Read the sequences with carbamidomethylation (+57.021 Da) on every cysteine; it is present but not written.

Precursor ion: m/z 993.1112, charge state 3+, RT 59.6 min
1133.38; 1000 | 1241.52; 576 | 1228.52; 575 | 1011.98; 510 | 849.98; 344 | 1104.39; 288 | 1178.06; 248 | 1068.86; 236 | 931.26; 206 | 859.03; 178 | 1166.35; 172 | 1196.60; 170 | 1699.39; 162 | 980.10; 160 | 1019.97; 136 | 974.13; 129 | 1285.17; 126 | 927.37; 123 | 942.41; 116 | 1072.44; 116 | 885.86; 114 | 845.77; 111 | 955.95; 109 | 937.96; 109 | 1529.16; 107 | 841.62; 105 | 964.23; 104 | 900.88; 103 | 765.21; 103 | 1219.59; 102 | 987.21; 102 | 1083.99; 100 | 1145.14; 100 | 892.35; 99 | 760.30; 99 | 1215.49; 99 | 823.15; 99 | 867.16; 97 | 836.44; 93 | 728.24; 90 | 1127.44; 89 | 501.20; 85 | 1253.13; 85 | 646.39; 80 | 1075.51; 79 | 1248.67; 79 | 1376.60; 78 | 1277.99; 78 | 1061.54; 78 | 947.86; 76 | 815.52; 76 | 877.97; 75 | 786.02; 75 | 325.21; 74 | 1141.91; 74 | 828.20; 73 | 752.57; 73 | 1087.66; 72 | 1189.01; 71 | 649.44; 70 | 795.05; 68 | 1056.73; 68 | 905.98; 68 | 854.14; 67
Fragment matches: 752.57 = b7-H2O; 786.02 = y22^3; 815.52 = y8-H2O; 841.62 = b8 or y16^2; 885.86 = b17^2; 964.23 = b18^2; 974.13 = y27^3; 987.21 = precursor-H2O^3; 1011.98 = y19^2; 1068.86 = y20^2; 1104.39 = y21^2; 1178.06 = y22^2; 1219.59 = y23-H2O^2; 1228.52 = y23^2; 1285.17 = y24^2
Proposed sequence: GFGFITFANPENASDAMRAM(+15.99)NGESVDGR
Assignment confidence: 0.55
Lower-ranked matches: GFGFITFANPENASDAM(+15.99)RAMNGESVDGR - 0.35
Localization is not certain.

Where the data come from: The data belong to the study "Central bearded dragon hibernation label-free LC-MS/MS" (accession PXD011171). Origin (species): Pogona vitticeps. Digestion enzyme: trypsin. Which instrument? Orbitrap Fusion Lumos. Fragment tolerance: 0.5 m/z.